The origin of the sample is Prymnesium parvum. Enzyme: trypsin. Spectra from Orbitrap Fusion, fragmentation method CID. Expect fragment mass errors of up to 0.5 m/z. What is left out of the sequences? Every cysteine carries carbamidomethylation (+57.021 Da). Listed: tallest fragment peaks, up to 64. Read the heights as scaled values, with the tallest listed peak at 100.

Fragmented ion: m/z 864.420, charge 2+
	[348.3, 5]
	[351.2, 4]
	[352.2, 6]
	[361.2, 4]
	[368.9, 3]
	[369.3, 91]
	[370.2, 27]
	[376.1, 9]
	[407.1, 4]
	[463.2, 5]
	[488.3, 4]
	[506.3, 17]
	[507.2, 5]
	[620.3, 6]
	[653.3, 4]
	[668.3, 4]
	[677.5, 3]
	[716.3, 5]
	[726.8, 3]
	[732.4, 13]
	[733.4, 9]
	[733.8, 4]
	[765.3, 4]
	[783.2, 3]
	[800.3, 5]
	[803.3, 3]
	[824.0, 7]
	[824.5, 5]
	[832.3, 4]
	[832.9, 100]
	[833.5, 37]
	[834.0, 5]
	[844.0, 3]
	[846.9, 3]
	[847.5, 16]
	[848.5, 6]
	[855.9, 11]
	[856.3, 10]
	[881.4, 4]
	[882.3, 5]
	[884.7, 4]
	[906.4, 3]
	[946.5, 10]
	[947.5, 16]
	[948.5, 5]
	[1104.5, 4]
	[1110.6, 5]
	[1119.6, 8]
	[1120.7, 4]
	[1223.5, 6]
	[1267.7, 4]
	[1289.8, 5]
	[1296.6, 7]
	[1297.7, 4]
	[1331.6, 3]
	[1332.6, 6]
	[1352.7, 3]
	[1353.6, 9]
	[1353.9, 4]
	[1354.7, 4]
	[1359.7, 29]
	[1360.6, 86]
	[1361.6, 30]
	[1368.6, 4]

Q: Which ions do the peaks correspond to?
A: 369.3 [y3+ +PPR], 506.3 [y4+ +H], 732.4 [y6+ +LL], 847.5 [y7+ +D], 946.5 [y8+ +V], 1352.7 [y12+], 376.1 [b3+ +(ac)-SFV], 463.2 [b4+ +S], 881.4 [b8+], 1359.7 [b12+], 351.2 [y3-H2O+], 352.2 [y3-NH3+], 488.3 [y4-H2O+], 348.3 [a3+], 1331.6 [a12+], 856.3 [parent-NH3++], 370.2 [y3+ isotope], 507.2 [y4+ isotope], 848.5 [y7+ isotope]

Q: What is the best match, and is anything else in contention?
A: (ac)-SFVSM(ox)GDVDLLHPPR
Reliability: 99%
Close rivals: n/a

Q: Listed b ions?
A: b3, b4, b8 and b12.

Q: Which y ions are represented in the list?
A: y3, y4, y6, y7, y8 and y12.

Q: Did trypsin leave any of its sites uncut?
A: Missed sites: 0.